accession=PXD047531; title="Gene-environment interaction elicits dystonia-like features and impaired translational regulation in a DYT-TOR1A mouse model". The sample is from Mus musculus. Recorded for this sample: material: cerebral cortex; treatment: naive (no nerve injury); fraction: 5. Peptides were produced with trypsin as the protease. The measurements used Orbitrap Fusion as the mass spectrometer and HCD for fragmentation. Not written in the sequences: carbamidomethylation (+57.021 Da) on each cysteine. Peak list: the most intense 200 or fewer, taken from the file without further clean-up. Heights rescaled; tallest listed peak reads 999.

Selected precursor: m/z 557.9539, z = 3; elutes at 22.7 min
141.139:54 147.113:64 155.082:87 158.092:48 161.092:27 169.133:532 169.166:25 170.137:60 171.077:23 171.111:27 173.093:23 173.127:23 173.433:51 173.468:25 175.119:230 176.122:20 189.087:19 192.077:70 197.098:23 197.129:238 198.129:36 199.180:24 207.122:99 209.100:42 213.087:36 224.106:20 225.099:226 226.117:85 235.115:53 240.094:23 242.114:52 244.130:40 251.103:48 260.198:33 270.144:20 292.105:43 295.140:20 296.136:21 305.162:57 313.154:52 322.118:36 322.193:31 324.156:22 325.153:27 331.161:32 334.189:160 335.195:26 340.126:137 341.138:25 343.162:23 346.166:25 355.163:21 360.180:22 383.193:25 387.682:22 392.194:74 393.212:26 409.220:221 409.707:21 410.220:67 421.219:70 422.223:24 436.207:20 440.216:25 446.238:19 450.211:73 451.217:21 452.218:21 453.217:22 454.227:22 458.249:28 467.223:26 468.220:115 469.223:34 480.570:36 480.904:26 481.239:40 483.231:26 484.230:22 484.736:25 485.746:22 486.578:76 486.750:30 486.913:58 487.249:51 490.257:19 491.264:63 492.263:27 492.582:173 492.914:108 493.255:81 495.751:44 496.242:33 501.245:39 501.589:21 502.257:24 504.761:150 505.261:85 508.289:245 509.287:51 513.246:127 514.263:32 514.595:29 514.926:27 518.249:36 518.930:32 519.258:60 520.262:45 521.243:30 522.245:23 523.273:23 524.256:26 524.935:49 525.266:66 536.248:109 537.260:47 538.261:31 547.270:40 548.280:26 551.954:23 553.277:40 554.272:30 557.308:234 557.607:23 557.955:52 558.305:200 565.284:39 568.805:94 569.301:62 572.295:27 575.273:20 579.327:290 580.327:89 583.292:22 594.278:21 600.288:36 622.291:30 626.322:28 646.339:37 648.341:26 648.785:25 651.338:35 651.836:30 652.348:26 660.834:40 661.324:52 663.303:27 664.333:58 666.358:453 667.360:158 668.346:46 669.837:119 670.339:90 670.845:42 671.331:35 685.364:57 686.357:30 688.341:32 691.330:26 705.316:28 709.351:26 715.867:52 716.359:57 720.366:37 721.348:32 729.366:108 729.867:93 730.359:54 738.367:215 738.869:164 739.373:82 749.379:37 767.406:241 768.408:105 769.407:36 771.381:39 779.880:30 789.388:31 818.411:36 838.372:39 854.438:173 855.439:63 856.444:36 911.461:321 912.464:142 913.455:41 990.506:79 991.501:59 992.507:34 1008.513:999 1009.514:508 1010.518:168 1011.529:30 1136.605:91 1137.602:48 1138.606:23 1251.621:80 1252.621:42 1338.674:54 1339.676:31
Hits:
1) (+26)-VAHSDKPGSTSAVSFR (confidence 0.90)
Theoretical neutral mass: 1670.8376 Da; Matched intensity: 67%; Bond coverage: 13 of 15; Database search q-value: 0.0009; Species: Mus musculus; Precursor neutral mass: 1670.840 Da
Peak annotations: 175.119 [y1], 409.220 [y3], 508.289 [y4], 579.327 [y5], 666.358 [y6], 767.406 [y7], 854.438 [y8], 911.461 [y9], 1008.513 [y10], 504.761 [y10(2+)], 1136.605 [y11], 568.805 [y11(2+)], 626.322 [y12(2+)], 1338.674 [y13], 669.837 [y13(2+)], 738.367 [y14(2+)], 492.582 [y14(3+)], 197.129 [b2], 334.189 [b3], 421.219 [b4], 536.248 [b5], 818.411 [b8], 409.707 [b8(2+)], 547.270 [b11(2+)], 749.379 [b15(2+)], 158.092 [y1-17], 305.162 [y2-17], 392.194 [y3-17], 491.264 [y4-17], 648.341 [y6-18], 990.506 [y10-18], 495.751 [y10-18(2+)], 496.242 [y10-17(2+)], 660.834 [y13-18(2+)], 661.324 [y13-17(2+)], 729.366 [y14-18(2+)], 646.339 [b6-18], 169.133 [a2], 551.954 [p-18(3+)], 557.955 [p(3+)], 155.082 [internal PG], 161.092 [internal ST-28], 171.077 [internal ST-18], 189.087 [internal ST], 225.099 [internal HS], 242.114 [internal PGS], 244.130 [internal DK], 296.136 [internal AHS], 313.154 [internal SDK-18], 322.118 [internal HSD-18], 331.161 [internal SDK], 340.126 [internal HSD], 343.162 [internal PGST], 468.220 [internal HSDK], 170.137 [a2 iso1], 176.122 [y1 iso1], 335.195 [b3 iso1], 410.220 [y3 iso1], 422.223 [b4 iso1], 469.223 [internal HSDK iso1], 492.263 [y4-17 iso1], 492.914 [y14(3+) iso1], 505.261 [y10(2+) iso1], 509.287 [y4 iso1], 580.327 [y5 iso1], 667.360 [y6 iso1], 670.339 [y13(2+) iso1], 670.845 [y13(2+) iso2], 729.867 [y14-18(2+) iso1], 738.869 [y14(2+) iso1], 739.373 [y14(2+) iso2], 768.408 [y7 iso1], 769.407 [y7 iso2], 855.439 [y8 iso1], 856.444 [y8 iso2], 912.464 [y9 iso1], 991.501 [y10-18 iso1], 992.507 [y10-18 iso2], 1009.514 [y10 iso1], 1010.518 [y10 iso2], 1011.529 [y10 iso3], 1137.602 [y11 iso1], 1138.606 [y11 iso2], 1339.676 [y13 iso1]